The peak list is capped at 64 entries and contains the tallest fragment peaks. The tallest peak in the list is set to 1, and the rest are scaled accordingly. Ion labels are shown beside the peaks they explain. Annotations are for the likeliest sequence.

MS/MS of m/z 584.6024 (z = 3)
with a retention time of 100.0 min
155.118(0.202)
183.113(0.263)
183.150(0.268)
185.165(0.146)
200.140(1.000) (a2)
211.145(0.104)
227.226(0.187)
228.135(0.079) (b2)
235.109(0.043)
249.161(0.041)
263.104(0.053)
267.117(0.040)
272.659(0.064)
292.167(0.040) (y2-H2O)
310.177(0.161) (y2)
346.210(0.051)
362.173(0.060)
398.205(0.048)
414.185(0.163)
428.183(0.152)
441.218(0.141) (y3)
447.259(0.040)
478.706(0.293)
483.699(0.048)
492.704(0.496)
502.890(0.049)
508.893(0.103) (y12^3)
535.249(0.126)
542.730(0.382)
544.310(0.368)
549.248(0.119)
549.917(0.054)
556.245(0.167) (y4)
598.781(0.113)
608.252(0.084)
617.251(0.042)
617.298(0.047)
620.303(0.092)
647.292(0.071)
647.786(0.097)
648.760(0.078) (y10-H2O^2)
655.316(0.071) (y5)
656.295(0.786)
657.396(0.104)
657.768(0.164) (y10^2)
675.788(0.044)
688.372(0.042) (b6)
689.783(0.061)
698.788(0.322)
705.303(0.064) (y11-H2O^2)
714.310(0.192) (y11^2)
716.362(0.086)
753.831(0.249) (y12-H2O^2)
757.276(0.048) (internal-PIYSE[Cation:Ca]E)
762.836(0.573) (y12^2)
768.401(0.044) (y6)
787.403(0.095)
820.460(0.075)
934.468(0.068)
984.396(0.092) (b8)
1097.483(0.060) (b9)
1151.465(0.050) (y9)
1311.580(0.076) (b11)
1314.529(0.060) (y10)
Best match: NLPIYSEEIVDMYK with a calcium ion in place of two protons (+37.947 Da); the site is not settled
Estimated probability: 0.90
Protein: Myosin-9 isoform X1 (myh9b, A0AC58J082)
Location: 124-137
Observed mass: 1750.785 Da

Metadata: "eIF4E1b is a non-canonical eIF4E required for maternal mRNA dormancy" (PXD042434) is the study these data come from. Sample from Danio rerio. The proteins had been digested by trypsin. Fragmentation: HCD.